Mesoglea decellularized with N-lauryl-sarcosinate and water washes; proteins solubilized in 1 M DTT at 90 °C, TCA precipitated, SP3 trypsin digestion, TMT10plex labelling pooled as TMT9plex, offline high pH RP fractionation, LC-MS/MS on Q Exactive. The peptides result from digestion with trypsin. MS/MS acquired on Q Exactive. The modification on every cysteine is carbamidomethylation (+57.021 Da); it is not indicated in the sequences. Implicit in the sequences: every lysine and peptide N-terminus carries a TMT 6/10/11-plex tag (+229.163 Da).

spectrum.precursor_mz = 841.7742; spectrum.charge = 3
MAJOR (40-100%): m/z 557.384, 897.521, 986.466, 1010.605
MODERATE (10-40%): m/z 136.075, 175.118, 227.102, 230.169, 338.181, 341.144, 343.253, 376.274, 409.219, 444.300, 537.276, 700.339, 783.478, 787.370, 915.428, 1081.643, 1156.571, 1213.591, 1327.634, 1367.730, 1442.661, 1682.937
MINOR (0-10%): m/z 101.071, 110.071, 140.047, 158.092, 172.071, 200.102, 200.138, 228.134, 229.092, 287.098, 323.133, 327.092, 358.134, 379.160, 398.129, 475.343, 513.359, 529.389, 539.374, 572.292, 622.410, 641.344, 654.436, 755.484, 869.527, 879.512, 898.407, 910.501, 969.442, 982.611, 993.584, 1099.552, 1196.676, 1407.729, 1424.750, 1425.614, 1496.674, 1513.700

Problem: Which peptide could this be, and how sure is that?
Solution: LTLPENIADNGGLAQSYQAYR (99%)

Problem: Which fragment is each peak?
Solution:
mz,ion
557.384,b3
897.521,b6
986.466,y8
1010.605,b7
783.478,b5
175.118,y1
787.370,y6
915.428,y7
341.144,int(PEN)
444.300,b2
230.169,intact tag
1367.730,b11
1213.591,y11
409.219,y3
700.339,y5
343.253,b1
338.181,y2
1156.571,y10
1442.661,y13
1081.643,b8
136.075,imm. Y
537.276,y4
1327.634,y12
227.102,int(PE)
529.389,a3
539.374,b3-H2O
1407.729,b12-NH3
1099.552,y9
1196.676,b9
869.527,a6
229.092,int(NGG)
654.436,b4
200.102,int(AQ)
1513.700,y14
172.071,int(NG)
228.134,int(NI)
898.407,y7-NH3
101.071,imm. Q
200.138,int(NI-CO)
982.611,a7
879.512,b6-H2O
993.584,b7-NH3
323.133,int(PEN-H2O)
158.092,y1-NH3
287.098,int(DNG)
1496.674,y14-NH3
358.134,int(ADNG)
755.484,a5
379.160,int(QSY)
1424.750,b12
969.442,y8-NH3

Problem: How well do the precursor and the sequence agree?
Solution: The expected m/z is 841.7729, making the error +1.6 ppm.

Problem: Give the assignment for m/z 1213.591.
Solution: Ion y11 is the peak at m/z 1213.591: the last 11 residues (GGLAQSYQAYR), charge 1+.

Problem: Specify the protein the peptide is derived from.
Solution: Endothelin-converting enzyme 1 (NEMVEDRAFT_v1g135094, A7SWD5), residues 415 to 435.

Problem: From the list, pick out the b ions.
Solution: b1, b2, b3, b4, b5, b6, b7, b8, b9, b11 and b12.